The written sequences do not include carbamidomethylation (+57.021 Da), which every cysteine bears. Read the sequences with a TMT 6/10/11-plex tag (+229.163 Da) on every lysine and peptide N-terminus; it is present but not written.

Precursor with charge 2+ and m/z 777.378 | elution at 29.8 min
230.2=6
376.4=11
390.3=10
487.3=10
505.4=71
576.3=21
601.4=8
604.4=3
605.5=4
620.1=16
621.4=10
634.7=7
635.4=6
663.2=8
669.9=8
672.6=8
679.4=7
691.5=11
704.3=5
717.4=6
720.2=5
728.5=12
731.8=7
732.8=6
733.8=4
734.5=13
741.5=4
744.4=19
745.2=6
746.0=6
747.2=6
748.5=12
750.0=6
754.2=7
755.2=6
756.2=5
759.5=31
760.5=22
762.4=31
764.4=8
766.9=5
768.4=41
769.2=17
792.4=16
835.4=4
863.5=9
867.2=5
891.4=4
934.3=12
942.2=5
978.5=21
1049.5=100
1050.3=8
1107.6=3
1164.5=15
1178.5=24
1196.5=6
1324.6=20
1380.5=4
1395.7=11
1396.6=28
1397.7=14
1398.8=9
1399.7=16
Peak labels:
- y1, 376.4
- y2, 505.4
- y4, 691.5
- y5, 762.4
- y6, 891.4
- y7, 978.5
- y8, 1107.6
- y9, 1164.5
- b1, 390.3
- b3, 576.3
- b4, 663.2
- b5, 792.4
- b6, 863.5
- b7, 934.3
- b8, 1049.5
- b9, 1178.5
- y2-H2O, 487.3
- y5-H2O, 744.4
- a6, 835.4
- precursor-H2O 2+, 768.4
- b8 iso1, 1050.3
Ranking:
1. CGESEAADEK	0.99
Modified residues: only the fixed ones
Molecular formula: C57[13C]8H106N14[15N]2O25S
Share of listed intensity explained: 53%
Cleavages seen: 9 of 9
Protein: Mediator of RNA polymerase II transcription subunit 12 (MED12, Q93074)
Taxon: Homo sapiens
Observed mass: 1552.741 Da
Stretches of unproven order: none

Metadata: Sample source (organism): Homo sapiens. Proteolytic enzyme: trypsin. The fragmentation method was CID, and the measurements were made on Orbitrap Fusion Lumos. Low-resolution MS/MS; allow 0.5 m/z on fragment masses.